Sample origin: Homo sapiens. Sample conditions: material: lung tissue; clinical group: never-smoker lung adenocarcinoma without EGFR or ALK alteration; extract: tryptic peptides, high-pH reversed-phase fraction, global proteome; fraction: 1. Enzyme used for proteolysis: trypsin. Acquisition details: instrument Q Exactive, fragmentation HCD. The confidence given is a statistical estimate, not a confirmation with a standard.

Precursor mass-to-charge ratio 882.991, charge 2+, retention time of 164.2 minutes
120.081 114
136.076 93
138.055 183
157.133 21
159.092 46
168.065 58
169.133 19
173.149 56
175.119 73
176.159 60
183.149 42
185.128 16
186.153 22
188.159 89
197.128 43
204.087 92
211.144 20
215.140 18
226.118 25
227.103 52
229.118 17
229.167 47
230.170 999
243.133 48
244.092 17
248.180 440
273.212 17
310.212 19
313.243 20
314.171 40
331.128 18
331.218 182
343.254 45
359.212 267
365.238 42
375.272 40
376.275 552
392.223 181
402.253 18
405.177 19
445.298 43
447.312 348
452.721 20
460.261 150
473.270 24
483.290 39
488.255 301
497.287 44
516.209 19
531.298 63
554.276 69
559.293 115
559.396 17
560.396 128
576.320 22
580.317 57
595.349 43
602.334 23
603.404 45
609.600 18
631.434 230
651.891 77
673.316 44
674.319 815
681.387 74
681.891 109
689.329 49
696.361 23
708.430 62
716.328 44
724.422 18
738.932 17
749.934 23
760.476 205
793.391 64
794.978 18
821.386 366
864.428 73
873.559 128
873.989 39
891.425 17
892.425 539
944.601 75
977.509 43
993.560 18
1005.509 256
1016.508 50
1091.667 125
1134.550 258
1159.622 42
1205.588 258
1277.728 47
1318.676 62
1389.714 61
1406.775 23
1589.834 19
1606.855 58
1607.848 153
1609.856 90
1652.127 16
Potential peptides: {"(tmt)-EQ(deam)ADFALEALAK(tmt)": "low", "(tmt)-EQ(deam)ADFAIEALAK(tmt)": "low"}
The I/L forms fit the peaks equally well.
Observed mass: 1763.967 Da
Ions assigned (top candidate): 376.275 y1 +K(tmt); 447.312 y2 +A; 560.396 y3 +L; 631.434 y4 +A; 760.476 y5 +E; 873.559 y6 +L; 944.601 y7 +A; 1091.667 y8 +F; 1277.728 y10 +AD; 1406.775 y11 +Q(deam); 359.212 b1 +(tmt)-E; 488.255 b2 +Q(deam); 559.293 b3 +A; 674.319 b4 +D; 821.386 b5 +F; 892.425 b6 +A; 1005.509 b7 +L; 1134.550 b8 +E; 1205.588 b9 +A; 1318.676 b10 +L; 1389.714 b11 +A; 331.218 a1; 460.261 a2; 531.298 a3; 793.391 a5; 864.428 a6; 977.509 a7; 873.989 parent-H2O²⁺; 157.133 int(AL-CO); 185.128 int(AL); 215.140 int(LE-CO); 243.133 int(LE); 314.171 int(ALE); 405.177 int(ADFA); 120.081 Imm-F; 230.170 whole tag